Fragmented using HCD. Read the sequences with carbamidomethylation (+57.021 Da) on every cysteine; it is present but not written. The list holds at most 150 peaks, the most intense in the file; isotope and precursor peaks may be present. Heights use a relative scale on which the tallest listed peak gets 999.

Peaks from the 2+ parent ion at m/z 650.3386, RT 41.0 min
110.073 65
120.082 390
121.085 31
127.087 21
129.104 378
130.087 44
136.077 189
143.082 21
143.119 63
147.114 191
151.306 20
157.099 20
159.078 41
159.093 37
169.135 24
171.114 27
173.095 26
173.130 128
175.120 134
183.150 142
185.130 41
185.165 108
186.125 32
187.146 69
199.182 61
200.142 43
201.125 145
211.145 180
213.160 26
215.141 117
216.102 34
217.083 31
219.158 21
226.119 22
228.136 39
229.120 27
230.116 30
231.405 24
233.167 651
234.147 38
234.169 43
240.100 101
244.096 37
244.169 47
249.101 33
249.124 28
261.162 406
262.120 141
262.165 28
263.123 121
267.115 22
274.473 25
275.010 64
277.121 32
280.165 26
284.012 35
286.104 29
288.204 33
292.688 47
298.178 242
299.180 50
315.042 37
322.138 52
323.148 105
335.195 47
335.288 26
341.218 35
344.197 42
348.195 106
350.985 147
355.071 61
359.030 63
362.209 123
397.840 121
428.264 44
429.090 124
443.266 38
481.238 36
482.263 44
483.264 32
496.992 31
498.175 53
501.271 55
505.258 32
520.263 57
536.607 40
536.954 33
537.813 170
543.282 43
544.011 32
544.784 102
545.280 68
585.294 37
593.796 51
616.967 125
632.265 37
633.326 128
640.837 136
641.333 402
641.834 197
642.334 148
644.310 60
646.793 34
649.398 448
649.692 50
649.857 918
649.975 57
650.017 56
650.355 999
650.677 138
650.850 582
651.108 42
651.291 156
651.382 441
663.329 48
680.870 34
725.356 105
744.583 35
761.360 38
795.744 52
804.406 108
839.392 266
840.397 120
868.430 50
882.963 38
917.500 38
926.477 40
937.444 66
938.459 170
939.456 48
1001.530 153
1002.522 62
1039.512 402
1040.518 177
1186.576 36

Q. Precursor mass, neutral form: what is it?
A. 1298.663 Da, found by subtracting 1.00728 from the m/z and multiplying the difference by 2.

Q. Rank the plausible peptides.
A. IFTVNDQFTSK, probability 0.99

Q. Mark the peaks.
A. 147.114 (y1), 234.147 (y2), 335.195 (y3), 482.263 (y4), 725.356 (y6), 839.392 (y7), 938.459 (y8), 1039.512 (y9), 520.263 (y9^2), 1186.576 (y10), 593.796 (y10^2), 261.162 (b2), 362.209 (b3), 129.104 (y1-H2O), 130.087 (y1-NH3), 344.197 (b3-H2O), 443.266 (b4-H2O), 233.167 (a2), 641.333 (precursor-H2O^2), 348.195 (internal FTV), 120.082 (immonium F), 121.085 (immonium F M+1), 234.169 (a2 M+1), 262.165 (b2 M+1), 641.834 (precursor-H2O^2 M+1), 642.334 (precursor-H2O^2 M+2), 840.397 (y7 M+1), 939.456 (y8 M+1), 1040.518 (y9 M+1)

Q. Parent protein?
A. Cullin-3 (CUL3, Q13618), residues 658 to 668.

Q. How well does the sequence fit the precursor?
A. Using the theoretical m/z of 650.3326, one obtains an error of +9.2 ppm.

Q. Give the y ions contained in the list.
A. y1, y2, y3, y4, y6, y7, y8, y9 and y10.

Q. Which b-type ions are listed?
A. b2 and b3.